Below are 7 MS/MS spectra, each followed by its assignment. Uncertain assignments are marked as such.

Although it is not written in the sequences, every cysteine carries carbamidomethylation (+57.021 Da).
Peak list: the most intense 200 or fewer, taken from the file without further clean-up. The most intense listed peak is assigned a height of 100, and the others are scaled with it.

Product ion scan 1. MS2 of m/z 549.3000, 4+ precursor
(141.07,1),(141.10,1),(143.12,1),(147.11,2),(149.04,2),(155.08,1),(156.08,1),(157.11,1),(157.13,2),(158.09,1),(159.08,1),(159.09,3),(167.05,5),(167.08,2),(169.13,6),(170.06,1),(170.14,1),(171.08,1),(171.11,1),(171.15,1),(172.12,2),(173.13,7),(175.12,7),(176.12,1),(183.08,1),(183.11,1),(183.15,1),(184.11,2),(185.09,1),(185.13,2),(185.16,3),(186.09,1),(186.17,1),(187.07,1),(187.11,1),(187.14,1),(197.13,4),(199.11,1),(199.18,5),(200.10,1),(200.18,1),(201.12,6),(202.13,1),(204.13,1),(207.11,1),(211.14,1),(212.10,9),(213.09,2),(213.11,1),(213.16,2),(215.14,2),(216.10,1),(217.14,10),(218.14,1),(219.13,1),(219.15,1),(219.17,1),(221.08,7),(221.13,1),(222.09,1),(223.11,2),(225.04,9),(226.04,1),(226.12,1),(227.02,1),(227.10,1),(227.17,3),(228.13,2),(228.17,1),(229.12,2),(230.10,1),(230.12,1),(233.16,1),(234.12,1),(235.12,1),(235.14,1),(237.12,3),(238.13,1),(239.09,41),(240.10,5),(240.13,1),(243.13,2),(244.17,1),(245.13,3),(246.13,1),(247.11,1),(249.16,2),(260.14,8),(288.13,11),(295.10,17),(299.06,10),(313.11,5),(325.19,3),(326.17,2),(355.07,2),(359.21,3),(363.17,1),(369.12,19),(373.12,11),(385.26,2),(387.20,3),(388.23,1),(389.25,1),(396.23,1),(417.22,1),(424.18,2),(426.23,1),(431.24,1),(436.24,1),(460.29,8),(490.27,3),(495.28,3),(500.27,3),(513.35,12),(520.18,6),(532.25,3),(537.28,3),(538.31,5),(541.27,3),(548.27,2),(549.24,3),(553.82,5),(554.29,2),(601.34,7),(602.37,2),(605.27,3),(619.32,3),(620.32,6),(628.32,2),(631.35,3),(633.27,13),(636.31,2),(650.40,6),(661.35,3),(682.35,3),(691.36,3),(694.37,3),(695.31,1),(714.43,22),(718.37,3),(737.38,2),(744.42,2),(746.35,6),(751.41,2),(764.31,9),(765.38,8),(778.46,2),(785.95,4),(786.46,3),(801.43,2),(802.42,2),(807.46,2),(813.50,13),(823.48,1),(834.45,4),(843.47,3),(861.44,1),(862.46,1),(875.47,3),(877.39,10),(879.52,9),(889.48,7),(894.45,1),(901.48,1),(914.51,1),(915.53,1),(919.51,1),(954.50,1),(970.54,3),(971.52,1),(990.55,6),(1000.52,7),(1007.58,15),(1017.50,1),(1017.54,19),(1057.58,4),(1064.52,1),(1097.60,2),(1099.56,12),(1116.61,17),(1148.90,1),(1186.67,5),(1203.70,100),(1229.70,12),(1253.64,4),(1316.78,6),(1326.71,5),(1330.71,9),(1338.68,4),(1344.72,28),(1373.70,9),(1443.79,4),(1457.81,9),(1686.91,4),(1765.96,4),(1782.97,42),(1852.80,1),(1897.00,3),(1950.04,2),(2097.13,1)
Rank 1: VTPNPDLLDLVQTADEK(me)RR (prob. 65%); else VTPNPDLLDLVQTADE(me)KRR (prob. 15%); else VTPNPDLLDLVQTADEKR(me)R (prob. 5%)
The fragments leave the site open.
Protein match: Synaptopodin (SYNPO, Q8N3V7); Protein's organism: Homo sapiens
Assignments, taking the likeliest candidate:
157.11,y_1-H2O+
158.09,y_1-NH3+
173.13,a_2+
175.12,y_1+
176.12,y_1+ isotope
183.11,b_2-H2O+
201.12,b_2+
202.13,b_2+ isotope
326.17,internal-PDL
359.21,y_5++
424.18,internal-PNPD
436.24,y_7-H2O++
500.27,y_8-H2O++
602.37,y_4+
737.38,b_7+
785.95,y_13++
834.45,y_14-H2O++
889.48,y_7+
1000.52,y_8-NH3+
1017.54,y_8+
1097.60,precursor++
1116.61,y_9+
1229.70,y_10+
1326.71,y_11-H2O+
1344.72,y_11+
1457.81,y_12+
1782.97,y_15+
1897.00,y_16+

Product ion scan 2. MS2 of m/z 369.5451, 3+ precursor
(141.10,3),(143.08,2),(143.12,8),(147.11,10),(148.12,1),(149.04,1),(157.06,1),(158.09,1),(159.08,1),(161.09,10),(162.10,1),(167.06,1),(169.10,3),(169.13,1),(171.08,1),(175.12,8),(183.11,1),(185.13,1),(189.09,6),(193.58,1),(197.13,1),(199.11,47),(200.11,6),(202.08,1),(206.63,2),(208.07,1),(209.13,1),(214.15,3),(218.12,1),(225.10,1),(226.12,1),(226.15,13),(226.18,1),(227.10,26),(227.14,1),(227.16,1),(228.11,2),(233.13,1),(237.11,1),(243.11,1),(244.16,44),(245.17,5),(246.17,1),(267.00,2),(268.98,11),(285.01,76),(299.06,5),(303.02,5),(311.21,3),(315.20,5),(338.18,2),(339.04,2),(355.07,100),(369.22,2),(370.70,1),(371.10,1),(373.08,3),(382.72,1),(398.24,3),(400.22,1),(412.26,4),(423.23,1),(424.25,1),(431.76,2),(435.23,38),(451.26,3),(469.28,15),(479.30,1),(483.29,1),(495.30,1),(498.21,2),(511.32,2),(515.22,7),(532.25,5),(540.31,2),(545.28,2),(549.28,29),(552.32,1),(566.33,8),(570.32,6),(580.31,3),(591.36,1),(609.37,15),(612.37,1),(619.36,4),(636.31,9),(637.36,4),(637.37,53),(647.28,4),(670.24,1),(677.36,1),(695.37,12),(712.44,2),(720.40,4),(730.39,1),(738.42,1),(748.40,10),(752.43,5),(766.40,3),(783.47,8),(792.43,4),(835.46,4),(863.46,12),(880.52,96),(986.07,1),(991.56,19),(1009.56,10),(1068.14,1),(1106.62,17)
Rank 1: unassigned

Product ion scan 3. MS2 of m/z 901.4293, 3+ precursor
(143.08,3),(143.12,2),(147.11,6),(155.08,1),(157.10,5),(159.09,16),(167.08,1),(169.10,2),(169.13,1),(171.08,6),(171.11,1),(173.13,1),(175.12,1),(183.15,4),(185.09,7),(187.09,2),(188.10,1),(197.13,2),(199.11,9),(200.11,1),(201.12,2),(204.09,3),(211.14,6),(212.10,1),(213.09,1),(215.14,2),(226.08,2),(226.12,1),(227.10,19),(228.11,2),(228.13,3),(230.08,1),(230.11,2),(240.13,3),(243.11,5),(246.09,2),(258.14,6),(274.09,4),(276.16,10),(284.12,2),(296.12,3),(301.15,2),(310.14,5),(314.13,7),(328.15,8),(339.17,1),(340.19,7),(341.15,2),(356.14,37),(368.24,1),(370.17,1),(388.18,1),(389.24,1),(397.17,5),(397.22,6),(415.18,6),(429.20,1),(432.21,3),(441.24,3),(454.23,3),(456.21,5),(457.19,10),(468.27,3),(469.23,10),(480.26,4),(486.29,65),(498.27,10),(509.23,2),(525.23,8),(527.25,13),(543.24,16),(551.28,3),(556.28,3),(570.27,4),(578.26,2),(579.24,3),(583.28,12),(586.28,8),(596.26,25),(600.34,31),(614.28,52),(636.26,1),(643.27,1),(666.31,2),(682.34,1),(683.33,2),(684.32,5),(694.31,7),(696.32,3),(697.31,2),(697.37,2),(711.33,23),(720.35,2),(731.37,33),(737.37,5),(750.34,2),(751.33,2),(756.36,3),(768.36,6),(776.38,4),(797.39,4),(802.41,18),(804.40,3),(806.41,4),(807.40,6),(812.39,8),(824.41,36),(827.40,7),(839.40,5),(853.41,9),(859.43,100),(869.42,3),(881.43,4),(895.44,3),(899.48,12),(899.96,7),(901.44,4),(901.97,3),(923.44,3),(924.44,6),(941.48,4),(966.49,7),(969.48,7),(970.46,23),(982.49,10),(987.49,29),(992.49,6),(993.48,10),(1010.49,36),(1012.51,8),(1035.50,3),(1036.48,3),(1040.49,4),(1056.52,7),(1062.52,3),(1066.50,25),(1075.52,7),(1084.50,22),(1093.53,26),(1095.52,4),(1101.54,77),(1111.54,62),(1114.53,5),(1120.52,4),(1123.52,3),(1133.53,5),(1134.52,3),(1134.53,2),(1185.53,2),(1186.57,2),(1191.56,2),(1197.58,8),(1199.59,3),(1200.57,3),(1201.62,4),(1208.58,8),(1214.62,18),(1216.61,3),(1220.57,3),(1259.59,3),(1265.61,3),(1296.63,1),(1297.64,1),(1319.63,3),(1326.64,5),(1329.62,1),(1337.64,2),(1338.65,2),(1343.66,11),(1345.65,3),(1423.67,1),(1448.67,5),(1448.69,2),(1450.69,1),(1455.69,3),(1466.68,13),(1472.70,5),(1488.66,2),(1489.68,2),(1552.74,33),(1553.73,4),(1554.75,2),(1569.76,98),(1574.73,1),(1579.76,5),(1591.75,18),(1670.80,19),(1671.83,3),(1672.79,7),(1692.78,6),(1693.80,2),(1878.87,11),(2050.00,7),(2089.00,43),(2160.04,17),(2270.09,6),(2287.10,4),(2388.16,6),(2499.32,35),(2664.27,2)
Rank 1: SPETQAPLWTPEEINQGAMNPLEK with a sodium ion in place of a proton (+21.982 Da); the site is not settled (prob. 90%)
Protein match: Nestin (NES, P48681); Protein's organism: Homo sapiens
Assignments:
147.11,y_1+
157.10,a_2+
159.09,imm. W
167.08,b_2-H2O+
169.10,internal-AP
171.11,internal-TP-CO
183.15,internal-PL-CO
185.09,b_2+
199.11,internal-TP
200.11,internal-TP isotope
211.14,internal-PL
212.10,internal-NP
227.10,internal-PE
228.11,internal-PE isotope
228.13,internal-IN
230.11,internal-TQ
243.11,internal-NQ
246.09,internal-MN
258.14,y_2-H2O+
276.16,y_2+
296.12,b_3-H2O+
301.15,internal-TQA
310.14,internal-PET-H2O
314.13,b_3+
328.15,internal-PET
340.19,internal-PLE
389.24,y_3+
397.17,b_4-H2O+
397.22,internal-PLW
415.18,b_4+
454.23,internal-NPLE
456.21,internal-PETQ
486.29,y_4+
498.27,internal-PLWT
525.23,b_5-H2O+
527.25,internal-PETQA
543.24,b_5+
586.28,a_6+
596.26,b_6-H2O+
600.34,y_5+
614.28,b_6+
683.33,a_7+
694.31,b_7-NH3+
711.33,b_7+
731.37,y_6+
802.41,y_7+
806.41,b_8-H2O+
824.41,b_8+
859.43,y_8+
969.48,y_9-H2O+
970.46,y_9-NH3+
987.49,y_9+
1010.49,b_9+
1084.50,y_10-NH3+
1093.53,b_10-H2O+
1101.54,y_10+
1111.54,b_10+
1186.57,y_21-NH3++
1191.56,b_11-NH3+
1197.58,y_11-NH3+
1208.58,b_11+
1214.62,y_11+
1259.59,y_22++
1319.63,b_12-H2O+
1337.64,b_12+
1488.66,b_13+
1591.75,y_14+
1692.78,y_15+
1693.80,y_15+ isotope
1878.87,y_16+
2089.00,y_18+
2160.04,y_19+
2270.09,y_20-H2O+

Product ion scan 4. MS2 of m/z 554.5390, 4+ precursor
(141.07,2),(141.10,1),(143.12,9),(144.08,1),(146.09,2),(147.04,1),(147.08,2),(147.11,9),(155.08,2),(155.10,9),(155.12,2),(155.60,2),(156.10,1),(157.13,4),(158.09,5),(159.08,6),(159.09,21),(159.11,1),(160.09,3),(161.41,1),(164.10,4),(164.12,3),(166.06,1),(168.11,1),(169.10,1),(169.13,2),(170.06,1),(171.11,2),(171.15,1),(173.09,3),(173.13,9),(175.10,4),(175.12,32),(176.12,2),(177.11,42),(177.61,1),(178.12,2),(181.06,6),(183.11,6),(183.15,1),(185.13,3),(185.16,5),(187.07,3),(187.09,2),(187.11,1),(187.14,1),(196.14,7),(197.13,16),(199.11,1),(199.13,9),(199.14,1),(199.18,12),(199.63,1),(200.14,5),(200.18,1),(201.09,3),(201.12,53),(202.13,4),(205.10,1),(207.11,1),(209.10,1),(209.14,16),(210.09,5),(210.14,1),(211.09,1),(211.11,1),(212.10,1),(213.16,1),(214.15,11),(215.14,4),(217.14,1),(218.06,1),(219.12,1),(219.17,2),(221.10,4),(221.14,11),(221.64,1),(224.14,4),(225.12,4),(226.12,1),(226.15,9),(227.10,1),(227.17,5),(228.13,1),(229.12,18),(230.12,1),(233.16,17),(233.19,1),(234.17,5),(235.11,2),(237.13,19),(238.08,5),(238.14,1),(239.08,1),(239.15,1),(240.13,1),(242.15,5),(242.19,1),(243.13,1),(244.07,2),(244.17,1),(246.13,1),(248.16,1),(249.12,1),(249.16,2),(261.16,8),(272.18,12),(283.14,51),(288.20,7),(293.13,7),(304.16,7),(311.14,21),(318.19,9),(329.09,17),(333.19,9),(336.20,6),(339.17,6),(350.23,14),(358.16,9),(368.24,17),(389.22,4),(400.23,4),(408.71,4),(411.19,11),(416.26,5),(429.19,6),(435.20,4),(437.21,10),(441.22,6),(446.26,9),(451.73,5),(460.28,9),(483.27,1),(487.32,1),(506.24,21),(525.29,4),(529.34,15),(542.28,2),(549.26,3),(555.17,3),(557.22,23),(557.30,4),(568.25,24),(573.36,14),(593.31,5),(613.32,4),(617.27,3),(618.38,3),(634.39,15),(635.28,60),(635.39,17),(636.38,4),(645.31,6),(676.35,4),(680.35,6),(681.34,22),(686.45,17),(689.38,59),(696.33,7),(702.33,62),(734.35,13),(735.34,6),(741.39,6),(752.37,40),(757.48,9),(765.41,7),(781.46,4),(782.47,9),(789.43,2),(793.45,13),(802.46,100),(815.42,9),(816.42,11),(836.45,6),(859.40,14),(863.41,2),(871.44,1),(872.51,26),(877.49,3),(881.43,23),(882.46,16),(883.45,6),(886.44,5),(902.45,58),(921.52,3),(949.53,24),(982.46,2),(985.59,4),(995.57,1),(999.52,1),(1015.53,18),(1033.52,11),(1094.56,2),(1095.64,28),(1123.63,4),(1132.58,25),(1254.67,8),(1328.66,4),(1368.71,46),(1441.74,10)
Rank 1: HVVFGK(ac)VKEGMNIVEAMER (prob. 45%); else HVVFGKVK(ac)EGMNIVEAMER (prob. 40%)
The fragments leave the site open.
Protein match: Peptidyl-prolyl cis-trans isomerase A (PPIA, P62937); Protein's organism: Homo sapiens
Assignments, taking the likeliest candidate:
143.12,imm. K(ac)
158.09,y_1-NH3+
175.12,y_1+
176.12,y_1+ isotope
209.14,a_2+
210.14,a_2+ isotope
219.12,b_2-H2O+
237.13,b_2+
238.14,b_2+ isotope
304.16,y_2+
318.19,b_3-H2O+
336.20,b_3+
435.20,y_3+
460.28,b_8-H2O++
483.27,b_4+
506.24,y_4+
617.27,y_5-H2O+
635.28,y_5+
676.35,b_12-NH3++
734.35,y_6+
882.46,b_16-NH3++
1095.64,a_10+
1123.63,b_10+
1254.67,b_11+
1368.71,b_12+

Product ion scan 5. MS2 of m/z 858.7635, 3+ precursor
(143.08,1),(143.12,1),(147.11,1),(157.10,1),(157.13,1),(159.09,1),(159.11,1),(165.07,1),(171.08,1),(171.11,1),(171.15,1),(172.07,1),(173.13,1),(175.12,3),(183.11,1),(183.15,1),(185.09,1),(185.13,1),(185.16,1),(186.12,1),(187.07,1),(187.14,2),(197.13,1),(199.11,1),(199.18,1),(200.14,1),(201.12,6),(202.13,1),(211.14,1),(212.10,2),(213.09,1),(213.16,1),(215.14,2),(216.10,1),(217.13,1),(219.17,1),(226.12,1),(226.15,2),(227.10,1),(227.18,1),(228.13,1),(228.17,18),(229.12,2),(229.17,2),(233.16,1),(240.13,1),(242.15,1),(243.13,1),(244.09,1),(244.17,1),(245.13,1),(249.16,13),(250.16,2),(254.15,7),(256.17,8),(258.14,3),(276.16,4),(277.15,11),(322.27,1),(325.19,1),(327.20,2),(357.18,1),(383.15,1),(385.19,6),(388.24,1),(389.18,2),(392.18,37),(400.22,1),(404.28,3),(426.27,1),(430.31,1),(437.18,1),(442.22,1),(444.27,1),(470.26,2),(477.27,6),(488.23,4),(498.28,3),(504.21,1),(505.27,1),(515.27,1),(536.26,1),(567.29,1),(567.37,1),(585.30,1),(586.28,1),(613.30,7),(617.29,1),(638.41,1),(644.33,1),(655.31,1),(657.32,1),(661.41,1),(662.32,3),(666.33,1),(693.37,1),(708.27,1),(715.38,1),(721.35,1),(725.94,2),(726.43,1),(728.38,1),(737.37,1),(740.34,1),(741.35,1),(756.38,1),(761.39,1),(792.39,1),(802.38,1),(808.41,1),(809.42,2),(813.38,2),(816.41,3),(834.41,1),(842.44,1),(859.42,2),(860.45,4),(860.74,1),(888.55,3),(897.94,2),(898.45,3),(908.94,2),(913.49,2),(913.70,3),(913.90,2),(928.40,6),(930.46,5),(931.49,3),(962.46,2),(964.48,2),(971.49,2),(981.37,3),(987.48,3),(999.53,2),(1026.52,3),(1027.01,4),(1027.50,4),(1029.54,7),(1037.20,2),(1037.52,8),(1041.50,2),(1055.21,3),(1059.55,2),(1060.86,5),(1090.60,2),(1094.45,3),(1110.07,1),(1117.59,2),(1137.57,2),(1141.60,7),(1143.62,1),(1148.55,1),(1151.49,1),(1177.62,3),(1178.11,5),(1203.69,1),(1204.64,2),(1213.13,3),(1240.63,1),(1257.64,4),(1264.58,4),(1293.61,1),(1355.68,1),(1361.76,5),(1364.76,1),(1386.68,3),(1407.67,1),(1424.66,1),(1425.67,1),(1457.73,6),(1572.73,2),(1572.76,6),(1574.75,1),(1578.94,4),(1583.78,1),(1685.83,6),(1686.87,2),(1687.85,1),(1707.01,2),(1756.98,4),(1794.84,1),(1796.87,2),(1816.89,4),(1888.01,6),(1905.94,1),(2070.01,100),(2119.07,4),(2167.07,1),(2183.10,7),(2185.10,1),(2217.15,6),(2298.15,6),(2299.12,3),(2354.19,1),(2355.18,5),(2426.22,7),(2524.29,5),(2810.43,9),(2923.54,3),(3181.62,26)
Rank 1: YLDIPK(fo)MLDAEDIVNTARPDEK (prob. 90%)
Mods: formylation on K6; Molecular formula: C112H180N28O39S; Protein match: Alpha-actinin-4 (ACTN4, O43707); Protein's organism: Homo sapiens; Residues the ladder does not order: Y1-L2, P5-K6, D12-I13, P19-D20
Assignments:
147.11,y_1+
183.15,internal-IP-CO
185.09,internal-PD-CO
185.16,internal-IV-CO
187.07,internal-DA
201.12,internal-LD-CO
202.13,internal-LD-CO isotope
211.14,internal-IP
213.09,internal-PD
213.16,internal-IV
216.10,internal-NT
226.15,internal-PK(fo)-CO
229.12,internal-LD
245.13,internal-ML
249.16,a_2+
250.16,a_2+ isotope
254.15,internal-PK(fo)
258.14,y_2-H2O+
276.16,y_2+
277.15,b_2+
327.20,internal-IVN
385.19,internal-PK(fo)M
392.18,b_3+
477.27,a_4+
488.23,y_4+
498.28,internal-IPK(fo)M
505.27,b_4+
515.27,y_9++
586.28,b_10-NH3++
613.30,internal-PK(fo)MLD
644.33,y_5+
715.38,y_6+
816.41,y_7+
834.41,y_15-H2O++
908.94,y_16++
930.46,y_8+
1026.52,y_18-H2O++
1027.01,y_18-NH3++
1029.54,y_9+
1240.63,y_11-NH3+
1257.64,y_11+
1386.68,y_12+
1457.73,y_13+
1572.76,y_14+
1685.83,y_15+
1816.89,y_16+
2070.01,y_18+
2167.07,b_19-NH3+
2183.10,y_19+
2298.15,y_20+

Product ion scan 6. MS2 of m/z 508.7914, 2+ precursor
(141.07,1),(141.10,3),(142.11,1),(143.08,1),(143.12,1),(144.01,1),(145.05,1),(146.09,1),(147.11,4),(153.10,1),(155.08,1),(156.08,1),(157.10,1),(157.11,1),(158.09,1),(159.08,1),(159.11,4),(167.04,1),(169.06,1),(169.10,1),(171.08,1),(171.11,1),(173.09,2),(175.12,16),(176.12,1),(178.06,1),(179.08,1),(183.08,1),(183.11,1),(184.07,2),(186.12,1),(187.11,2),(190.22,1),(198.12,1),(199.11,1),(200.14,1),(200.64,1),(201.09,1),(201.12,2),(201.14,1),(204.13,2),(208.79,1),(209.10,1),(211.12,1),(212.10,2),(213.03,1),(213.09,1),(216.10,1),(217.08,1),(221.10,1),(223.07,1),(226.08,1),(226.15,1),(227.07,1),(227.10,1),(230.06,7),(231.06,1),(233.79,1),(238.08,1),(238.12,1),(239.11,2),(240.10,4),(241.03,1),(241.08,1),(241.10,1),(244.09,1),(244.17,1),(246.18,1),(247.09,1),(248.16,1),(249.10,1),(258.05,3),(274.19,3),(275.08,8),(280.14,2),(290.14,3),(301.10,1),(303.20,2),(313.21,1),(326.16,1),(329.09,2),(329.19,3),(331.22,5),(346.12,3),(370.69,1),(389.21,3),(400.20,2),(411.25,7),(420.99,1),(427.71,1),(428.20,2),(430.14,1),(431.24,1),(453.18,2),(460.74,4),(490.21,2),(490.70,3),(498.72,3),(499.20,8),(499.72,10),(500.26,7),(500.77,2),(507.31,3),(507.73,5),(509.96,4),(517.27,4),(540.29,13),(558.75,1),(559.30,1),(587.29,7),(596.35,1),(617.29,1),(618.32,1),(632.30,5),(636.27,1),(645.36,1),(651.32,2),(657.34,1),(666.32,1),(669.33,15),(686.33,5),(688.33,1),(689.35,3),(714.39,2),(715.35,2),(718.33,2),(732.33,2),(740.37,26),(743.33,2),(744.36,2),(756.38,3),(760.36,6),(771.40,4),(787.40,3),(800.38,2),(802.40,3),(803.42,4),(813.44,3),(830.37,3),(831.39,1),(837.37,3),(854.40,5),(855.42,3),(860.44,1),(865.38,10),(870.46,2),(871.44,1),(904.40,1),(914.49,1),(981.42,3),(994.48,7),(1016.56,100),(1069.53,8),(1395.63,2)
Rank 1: no peptide assigned

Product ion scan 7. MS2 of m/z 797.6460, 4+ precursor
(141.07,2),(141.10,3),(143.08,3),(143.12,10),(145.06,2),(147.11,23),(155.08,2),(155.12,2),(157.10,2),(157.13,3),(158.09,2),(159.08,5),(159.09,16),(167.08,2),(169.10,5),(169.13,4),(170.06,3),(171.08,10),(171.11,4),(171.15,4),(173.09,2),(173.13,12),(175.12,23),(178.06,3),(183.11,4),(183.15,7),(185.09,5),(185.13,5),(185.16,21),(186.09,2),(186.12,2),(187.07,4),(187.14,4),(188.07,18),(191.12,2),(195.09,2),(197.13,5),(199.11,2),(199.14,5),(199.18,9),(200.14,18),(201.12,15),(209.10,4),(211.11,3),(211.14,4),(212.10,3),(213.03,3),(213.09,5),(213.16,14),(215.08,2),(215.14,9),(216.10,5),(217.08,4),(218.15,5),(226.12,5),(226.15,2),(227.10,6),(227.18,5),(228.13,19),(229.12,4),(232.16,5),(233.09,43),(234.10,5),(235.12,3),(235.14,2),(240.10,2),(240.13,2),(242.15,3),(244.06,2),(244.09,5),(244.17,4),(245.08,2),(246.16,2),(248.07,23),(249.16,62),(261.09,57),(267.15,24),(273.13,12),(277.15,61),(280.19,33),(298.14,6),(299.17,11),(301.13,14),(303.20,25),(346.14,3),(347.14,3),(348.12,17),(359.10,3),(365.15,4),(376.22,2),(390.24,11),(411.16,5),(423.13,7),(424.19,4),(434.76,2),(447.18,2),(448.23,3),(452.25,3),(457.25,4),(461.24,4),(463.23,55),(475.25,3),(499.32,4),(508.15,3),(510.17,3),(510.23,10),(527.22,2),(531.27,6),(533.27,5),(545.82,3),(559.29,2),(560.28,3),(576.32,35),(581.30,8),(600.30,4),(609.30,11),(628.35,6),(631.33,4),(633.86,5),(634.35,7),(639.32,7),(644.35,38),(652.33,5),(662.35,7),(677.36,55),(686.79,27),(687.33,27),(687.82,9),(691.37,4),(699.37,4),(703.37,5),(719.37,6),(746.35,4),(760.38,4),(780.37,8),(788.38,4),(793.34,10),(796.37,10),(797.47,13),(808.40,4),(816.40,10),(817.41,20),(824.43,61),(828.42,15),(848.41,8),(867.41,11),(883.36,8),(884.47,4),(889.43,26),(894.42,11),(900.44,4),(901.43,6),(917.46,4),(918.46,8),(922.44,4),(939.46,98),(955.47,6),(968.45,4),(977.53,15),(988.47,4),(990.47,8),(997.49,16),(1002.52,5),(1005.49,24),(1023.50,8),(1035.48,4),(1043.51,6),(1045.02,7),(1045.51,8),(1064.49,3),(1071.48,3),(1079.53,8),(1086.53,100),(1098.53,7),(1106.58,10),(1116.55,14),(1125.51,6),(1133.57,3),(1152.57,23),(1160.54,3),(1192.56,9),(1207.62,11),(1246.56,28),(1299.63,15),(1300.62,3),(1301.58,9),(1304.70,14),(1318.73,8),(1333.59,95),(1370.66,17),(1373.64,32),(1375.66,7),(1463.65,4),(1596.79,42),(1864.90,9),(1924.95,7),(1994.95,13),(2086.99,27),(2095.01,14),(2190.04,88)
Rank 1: no reliable match

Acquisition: The biological source of the sample is Homo sapiens. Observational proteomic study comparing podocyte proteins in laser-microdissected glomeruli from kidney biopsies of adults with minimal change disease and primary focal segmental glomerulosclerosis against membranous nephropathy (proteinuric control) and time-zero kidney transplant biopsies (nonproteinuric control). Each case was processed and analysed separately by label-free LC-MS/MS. The digesting enzyme was trypsin. The peptides were measured on Q Exactive.